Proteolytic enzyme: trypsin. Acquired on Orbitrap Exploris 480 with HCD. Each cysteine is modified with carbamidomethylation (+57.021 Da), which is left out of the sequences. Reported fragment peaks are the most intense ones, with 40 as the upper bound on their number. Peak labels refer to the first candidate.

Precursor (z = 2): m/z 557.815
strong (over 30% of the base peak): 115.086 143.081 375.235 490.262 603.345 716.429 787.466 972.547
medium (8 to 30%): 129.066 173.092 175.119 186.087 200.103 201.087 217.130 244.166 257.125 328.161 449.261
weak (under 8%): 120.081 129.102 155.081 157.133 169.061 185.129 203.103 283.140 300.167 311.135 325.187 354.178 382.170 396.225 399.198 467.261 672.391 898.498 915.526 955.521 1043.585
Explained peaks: y1 (175.12) | y3 (375.24) | y4 (490.26) | y5 (603.35) | y6 (716.43) | y7 (787.47) | y8 (915.53) | y9 (972.55) | y10 (1043.59) | b2 (143.08) | b3 (200.10) | b4 (328.16) | b5 (399.20) | y8-17 (898.50) | y8-18^2+ (449.26) | y9-17 (955.52) | b4-17 (311.14) | b5-17 (382.17) | a2 (115.09) | a4 (300.17) | internal AG (129.07) | internal AL-28 (157.13) | internal AL (185.13) | internal GQ (186.09) | internal AGQ (257.13)
Candidate peptides:
#1 AAGQALLDSLR, probability 99%
Modified residues: none | Monoisotopic mass: 1113.6142 Da | Explained intensity: 85% | Cleavages seen: 9 of 10 | Stretches of unproven order: S9-L10